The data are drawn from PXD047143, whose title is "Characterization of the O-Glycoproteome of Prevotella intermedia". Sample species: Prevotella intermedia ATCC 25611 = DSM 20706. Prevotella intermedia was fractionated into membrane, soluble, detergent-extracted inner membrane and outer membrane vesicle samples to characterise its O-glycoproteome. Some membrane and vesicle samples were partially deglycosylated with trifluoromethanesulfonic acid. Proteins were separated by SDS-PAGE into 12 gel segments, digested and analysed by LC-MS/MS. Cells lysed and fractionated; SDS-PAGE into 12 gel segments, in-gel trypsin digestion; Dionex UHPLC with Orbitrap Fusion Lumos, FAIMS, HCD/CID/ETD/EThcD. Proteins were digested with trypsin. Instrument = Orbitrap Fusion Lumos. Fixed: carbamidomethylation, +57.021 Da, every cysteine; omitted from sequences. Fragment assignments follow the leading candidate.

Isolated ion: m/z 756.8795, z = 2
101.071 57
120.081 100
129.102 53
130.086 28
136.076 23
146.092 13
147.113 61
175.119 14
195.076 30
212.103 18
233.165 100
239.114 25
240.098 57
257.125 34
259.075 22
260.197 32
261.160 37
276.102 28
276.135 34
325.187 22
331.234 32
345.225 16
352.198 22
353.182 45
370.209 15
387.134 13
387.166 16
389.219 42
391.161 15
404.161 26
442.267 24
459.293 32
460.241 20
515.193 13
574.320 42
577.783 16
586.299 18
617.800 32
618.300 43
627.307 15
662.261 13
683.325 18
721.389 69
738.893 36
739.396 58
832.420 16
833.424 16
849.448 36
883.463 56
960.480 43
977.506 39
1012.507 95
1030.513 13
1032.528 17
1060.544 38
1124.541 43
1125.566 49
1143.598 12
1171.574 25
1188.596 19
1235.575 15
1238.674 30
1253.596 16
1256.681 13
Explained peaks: 147.113 (y1), 260.197 (y2), 331.234 (y3), 459.293 (y4), 574.320 (y5), 721.389 (y6), 849.448 (y7), 977.506 (y8), 1124.541 (y9), 261.160 (b2), 389.219 (b3), 129.102 (y1-18), 130.086 (y1-17), 442.267 (y4-17), 832.420 (y7-17), 960.480 (y8-17), 1060.544 (y9-64), 1188.596 (y10-64), 617.800 (y10-18^2+), 233.165 (a2), 257.125 (int. QQ), 276.102 (int. QM(+15.99)), 276.135 (int. FQ), 391.161 (int. QFD), 404.161 (int. QM(+15.99)Q), 101.071 (imm Q), 120.081 (imm F), 618.300 (y10-18^2+ isotope), 833.424 (y7-17 isotope)
Match: LFQM(+15.99)QQFDQALK 0.99
PTMs: oxidation on M4 | Calculated mass: 1511.7443 Da | Matched intensity: 57% | Backbone bonds with an ion: 10 of 11 | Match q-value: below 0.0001 | Order not shown by the fragments: L1-F2